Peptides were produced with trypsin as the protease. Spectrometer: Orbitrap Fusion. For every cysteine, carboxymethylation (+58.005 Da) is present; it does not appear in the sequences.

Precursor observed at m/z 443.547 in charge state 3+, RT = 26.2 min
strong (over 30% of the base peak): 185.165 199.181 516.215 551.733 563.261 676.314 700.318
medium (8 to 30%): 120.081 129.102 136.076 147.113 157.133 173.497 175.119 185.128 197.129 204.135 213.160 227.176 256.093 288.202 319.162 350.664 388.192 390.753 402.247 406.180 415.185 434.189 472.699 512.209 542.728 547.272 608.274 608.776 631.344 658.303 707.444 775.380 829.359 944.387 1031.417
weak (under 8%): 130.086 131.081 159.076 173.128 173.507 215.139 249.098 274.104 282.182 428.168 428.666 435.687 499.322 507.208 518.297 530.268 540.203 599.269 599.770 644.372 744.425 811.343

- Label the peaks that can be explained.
  131.081 [int. AS-CO], 157.133 [int. LA-CO], 159.076 [int. AS], 175.119 [y1], 185.128 [int. LA], 199.181 [a2], 227.176 [b2], 256.093 [int. ASD-H2O], 274.104 [int. ASD], 288.202 [y2], 350.664 [y5++], 402.247 [y3], 406.180 [y6-H2O++], 415.185 [y6++], 472.699 [y7++], 507.208 [y8-H2O++], 512.209 [b9-H2O++], 516.215 [y8++], 542.728 [y9-H2O++], 551.733 [y9++], 563.261 [y4], 599.269 [y10-H2O++], 608.274 [y10++], 608.776 [y10++ 13C], 700.318 [y5], 811.343 [y6-H2O], 829.359 [y6], 944.387 [y7], 1031.417 [y8]

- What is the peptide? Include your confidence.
  LLASDEHCNLR, probability 99%

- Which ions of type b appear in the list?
  b2.

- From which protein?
  Myomesin-1 (MYOM1, A0A480KXA1), residues 1580 to 1590; number of other genes with the same peptide: 4.

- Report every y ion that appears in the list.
  y1, y2, y3, y4, y5, y6, y7, y8, y9 and y10.